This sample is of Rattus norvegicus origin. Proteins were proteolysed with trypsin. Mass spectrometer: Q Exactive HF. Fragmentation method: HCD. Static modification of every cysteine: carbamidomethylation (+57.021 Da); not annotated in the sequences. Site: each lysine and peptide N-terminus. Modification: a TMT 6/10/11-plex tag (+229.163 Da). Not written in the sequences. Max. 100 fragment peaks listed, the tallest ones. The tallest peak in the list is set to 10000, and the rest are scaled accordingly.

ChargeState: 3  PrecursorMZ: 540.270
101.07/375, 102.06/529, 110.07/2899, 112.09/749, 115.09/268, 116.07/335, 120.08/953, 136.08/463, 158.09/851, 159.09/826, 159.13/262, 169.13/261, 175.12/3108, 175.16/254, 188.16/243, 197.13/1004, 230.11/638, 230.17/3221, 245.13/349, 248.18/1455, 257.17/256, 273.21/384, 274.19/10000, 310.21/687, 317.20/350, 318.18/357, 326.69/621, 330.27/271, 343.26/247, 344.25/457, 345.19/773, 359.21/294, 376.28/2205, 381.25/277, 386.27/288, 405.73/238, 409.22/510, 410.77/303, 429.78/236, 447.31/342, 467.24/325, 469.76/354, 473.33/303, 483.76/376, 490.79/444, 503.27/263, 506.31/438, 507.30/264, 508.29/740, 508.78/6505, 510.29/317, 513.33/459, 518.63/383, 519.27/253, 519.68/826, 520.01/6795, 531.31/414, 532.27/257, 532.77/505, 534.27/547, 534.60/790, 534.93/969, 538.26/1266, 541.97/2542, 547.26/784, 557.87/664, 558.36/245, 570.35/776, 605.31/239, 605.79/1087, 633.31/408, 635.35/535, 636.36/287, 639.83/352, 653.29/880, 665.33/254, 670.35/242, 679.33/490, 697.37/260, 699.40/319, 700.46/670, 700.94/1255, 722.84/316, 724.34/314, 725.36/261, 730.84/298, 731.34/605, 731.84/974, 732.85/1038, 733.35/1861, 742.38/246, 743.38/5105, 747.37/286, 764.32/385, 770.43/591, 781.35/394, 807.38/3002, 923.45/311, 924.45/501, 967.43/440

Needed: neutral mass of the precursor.
1617.788 Da, the result of (m/z minus 1.00728) times 3.

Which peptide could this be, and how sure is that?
{"RHEWQDEFSR": "99%"}

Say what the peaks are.
101.07 = Imm-Q, 102.06 = Imm-E, 110.07 = Imm-H, 112.09 = Imm-R-NH3, 120.08 = Imm-F, 158.09 = y1-NH3, 159.09 = Imm-W, 175.12 = y1, 230.17 = whole tag, 245.13 = y2-NH3, 318.18 = b3-NH3^2, 326.69 = b3^2, 386.27 = b1, 409.22 = y3, 483.76 = b5^2, 506.31 = b2-NH3, 532.27 = b6-H2O^2, 534.27 = p-H2O^3, 534.60 = p-NH3^3, 534.93 = p-NH3^3 isotope, 538.26 = y4, 605.79 = b7^2, 635.35 = b3-NH3, 653.29 = y5, 679.33 = b8^2, 722.84 = b9^2, 764.32 = y6-NH3, 781.35 = y6, 967.43 = y7

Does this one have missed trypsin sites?
1 in total, after R1.